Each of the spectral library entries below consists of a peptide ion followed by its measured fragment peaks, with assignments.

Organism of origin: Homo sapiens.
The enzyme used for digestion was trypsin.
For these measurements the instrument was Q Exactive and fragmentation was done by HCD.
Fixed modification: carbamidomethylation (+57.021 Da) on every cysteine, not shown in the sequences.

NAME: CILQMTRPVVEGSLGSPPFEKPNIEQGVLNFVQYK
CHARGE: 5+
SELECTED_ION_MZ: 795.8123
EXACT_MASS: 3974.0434
Peak m/z | Intensity | label
:--- | :--- | :---
110.071 | 9 | 
120.080 | 9 | F immonium
129.102 | 16 | y1-H2O+
130.065 | 26 | 
132.081 | 10 | 
136.075 | 29 | Y immonium
147.112 | 7 | y1+
159.091 | 100 | 
225.852 | 7 | 
228.136 | 7 | internal NI
246.126 | 45 | a2+
274.122 | 22 | b2+
310.175 | 10 | y2+
387.204 | 9 | b3+
438.233 | 9 | y3+
526.773 | 6 | 
537.302 | 11 | y4+
578.204 | 7 | 
590.804 | 7 | 
684.372 | 11 | y5+
693.356 | 8 | 
702.861 | 7 | 
727.364 | 13 | b13-H2O++
727.869 | 13 | b13-H2O++ isotope
736.373 | 10 | b13++
742.381 | 9 | 
742.628 | 8 | 
744.054 | 7 | 
749.729 | 50 | y19+++
751.077 | 6 | 
751.353 | 14 | 
757.351 | 7 | 
767.398 | 6 | y13-H2O++
783.907 | 9 | b14-H2O++
792.210 | 8 | parent-H2O^5
792.413 | 15 | parent-NH3^5
792.614 | 15 | parent-NH3^5 isotope
792.816 | 7 | parent-NH3^5 2nd isotope
793.013 | 6 | parent-NH3^5 3rd isotope
798.413 | 29 | y6+
821.424 | 12 | b15++
855.941 | 13 | b16-H2O++
864.942 | 18 | b16++
903.451 | 10 | b7+
911.496 | 28 | y7+
989.167 | 8 | b27+++
989.484 | 13 | 
991.456 | 7 | 
991.958 | 12 | 
1032.987 | 10 | 
1033.478 | 31 | 
1041.994 | 18 | 
1042.481 | 45 | 
1067.571 | 15 | 
1075.571 | 21 | y18++
1077.048 | 10 | 
1121.519 | 7 | 
1124.097 | 17 | y19++
1126.519 | 12 | 
1135.035 | 14 | 
1135.523 | 56 | 
1196.625 | 9 | 
1198.622 | 9 | 
1404.710 | 7 | 
//
Estimated probability: 0.98